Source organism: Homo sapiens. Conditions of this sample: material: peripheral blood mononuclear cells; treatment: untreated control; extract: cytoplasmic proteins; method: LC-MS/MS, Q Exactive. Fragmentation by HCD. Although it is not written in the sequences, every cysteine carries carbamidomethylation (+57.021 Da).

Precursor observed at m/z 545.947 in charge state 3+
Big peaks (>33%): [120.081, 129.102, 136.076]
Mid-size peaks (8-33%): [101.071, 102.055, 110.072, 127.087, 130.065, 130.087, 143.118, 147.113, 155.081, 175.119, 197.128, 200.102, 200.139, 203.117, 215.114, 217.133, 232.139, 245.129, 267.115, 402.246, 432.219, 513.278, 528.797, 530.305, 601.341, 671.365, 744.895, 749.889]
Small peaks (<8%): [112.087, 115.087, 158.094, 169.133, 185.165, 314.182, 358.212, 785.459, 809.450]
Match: M[Oxidation]FGIDRDAIAQAVRG (prob. 99%)
Molecular formula: C69H114N22O22S; Calculated monoisotopic mass: 1634.8199 Da; Matched intensity: 49%; Bonds covered: 8 of 14; Protein: Transketolase (TKT, P29401); Location: 604-618; Measured neutral mass: 1634.819 Da; Residues whose order the peaks leave open: G3-D5, R6-D7, A8-I9, A12-V13, R14-G15
Peak assignments: 101.071 (imm. Q), 112.087 (imm. R-NH3), 120.081 (imm. F), 200.102 (internal-AQ), 215.114 (y2-NH3), 232.139 (y2), 267.115 (a2), 314.182 (y3-NH3), 402.246 (y4), 513.278 (y5-NH3), 528.797 (y10++), 530.305 (y5), 601.341 (y6), 671.365 (y13++), 744.895 (y14++), 785.459 (y8)